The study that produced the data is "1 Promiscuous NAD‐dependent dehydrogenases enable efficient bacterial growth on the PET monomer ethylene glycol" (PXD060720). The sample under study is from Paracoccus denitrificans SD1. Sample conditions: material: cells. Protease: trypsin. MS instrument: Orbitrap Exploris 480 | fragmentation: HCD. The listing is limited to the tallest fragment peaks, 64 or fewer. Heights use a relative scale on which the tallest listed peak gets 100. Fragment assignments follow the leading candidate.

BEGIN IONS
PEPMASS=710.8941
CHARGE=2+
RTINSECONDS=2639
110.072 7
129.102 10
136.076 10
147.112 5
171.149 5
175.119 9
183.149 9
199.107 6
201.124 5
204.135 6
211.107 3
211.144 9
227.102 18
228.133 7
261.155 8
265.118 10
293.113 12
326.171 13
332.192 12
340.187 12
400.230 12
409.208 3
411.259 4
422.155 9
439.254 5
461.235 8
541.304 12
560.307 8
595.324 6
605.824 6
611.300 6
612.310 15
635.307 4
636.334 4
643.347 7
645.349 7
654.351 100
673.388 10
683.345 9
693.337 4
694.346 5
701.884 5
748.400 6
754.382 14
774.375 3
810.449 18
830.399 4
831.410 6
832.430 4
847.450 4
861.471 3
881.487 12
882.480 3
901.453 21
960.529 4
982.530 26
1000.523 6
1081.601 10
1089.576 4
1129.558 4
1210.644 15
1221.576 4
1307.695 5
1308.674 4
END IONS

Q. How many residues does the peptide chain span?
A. 14 amino acid residues.

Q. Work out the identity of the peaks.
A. 147.112 -> y1 +K, 204.135 -> y2 +G, 261.155 -> y3 +G, 332.192 -> y4 +A, 461.235 -> y5 +E, 560.307 -> y6 +V, 673.388 -> y7 +L, 810.449 -> y8 +H, 881.487 -> y9 +A, 982.530 -> y10 +T, 1081.601 -> y11 +V, 541.304 -> y11++, 1210.644 -> y12 +E, 605.824 -> y12++, 1307.695 -> y13 +P, 654.351 -> y13++, 211.144 -> b2 +IP, 340.187 -> b3 +E, 439.254 -> b4 +V, 748.400 -> b7 +TAH, 129.102 -> y1-H2O, 645.349 -> y13-H2O++, 183.149 -> a2, 411.259 -> a4, 701.884 -> parent-H2O++, 199.107 -> internal-PE-CO, 201.124 -> internal-VT, 227.102 -> internal-PE, 326.171 -> internal-PEV, 110.072 -> immonium H

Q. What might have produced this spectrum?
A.
1. IPEVTAHLVEAGGK, very high